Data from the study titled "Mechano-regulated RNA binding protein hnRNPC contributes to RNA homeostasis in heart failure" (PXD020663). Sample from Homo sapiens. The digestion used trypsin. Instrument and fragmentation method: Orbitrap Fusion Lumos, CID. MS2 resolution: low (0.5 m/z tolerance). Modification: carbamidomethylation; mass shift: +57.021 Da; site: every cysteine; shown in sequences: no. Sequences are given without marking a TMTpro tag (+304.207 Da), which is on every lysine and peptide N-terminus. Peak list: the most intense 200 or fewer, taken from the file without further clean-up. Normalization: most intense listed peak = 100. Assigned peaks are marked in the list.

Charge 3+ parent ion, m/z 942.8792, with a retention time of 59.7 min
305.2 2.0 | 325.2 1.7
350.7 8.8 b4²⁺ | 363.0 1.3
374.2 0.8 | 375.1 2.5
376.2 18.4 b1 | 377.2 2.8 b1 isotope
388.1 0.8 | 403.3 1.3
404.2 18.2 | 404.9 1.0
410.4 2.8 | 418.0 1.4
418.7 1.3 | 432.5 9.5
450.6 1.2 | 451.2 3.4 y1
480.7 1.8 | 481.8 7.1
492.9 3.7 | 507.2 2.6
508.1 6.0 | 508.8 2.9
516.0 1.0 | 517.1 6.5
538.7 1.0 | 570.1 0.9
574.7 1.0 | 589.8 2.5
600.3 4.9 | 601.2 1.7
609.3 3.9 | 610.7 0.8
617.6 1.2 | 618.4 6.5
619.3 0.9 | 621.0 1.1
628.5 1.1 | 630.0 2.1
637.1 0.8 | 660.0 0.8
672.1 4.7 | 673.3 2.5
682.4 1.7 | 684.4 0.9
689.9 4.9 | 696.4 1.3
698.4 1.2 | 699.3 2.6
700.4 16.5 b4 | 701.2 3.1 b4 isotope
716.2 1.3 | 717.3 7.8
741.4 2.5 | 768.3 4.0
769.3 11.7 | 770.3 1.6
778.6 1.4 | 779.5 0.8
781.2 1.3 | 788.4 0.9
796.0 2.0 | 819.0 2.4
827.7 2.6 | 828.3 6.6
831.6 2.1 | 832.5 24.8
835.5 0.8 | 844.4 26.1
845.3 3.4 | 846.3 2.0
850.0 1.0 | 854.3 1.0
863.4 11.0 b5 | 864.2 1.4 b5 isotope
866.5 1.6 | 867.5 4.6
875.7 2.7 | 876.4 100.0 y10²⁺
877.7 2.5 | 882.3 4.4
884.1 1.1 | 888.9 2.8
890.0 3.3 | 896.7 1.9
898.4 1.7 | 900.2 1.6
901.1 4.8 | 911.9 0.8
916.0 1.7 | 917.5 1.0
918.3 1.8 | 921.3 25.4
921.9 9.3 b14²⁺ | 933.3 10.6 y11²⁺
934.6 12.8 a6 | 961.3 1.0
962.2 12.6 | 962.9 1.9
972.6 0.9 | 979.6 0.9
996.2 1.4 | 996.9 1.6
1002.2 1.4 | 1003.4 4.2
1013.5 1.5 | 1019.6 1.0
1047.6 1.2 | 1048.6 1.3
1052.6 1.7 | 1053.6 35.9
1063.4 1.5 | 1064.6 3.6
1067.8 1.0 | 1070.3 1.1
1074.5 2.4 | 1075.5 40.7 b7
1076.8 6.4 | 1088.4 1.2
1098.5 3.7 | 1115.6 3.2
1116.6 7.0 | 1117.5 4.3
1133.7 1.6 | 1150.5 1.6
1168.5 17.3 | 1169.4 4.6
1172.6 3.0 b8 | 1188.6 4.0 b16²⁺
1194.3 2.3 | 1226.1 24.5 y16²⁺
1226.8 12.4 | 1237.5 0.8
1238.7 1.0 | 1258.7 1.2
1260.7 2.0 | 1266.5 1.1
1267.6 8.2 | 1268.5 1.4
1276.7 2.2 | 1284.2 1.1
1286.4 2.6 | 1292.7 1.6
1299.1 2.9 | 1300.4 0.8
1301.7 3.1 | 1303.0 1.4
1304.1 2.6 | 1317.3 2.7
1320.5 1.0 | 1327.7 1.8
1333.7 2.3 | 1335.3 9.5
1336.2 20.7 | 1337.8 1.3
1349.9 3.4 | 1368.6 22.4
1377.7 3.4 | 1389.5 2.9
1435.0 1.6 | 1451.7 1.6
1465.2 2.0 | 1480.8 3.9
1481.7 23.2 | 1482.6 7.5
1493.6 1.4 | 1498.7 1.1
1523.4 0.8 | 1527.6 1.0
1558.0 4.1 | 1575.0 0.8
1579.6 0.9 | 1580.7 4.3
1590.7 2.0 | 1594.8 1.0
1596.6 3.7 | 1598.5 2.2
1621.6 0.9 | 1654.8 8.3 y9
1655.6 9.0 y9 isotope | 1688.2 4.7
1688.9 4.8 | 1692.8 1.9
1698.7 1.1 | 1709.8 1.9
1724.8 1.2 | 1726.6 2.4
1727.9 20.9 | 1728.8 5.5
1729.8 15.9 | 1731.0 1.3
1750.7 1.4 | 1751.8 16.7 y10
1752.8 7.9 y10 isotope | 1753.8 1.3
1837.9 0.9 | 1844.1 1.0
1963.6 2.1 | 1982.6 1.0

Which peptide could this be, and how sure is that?
APQVYVLPPPAEEM[+15.9949]TKK, probability 99%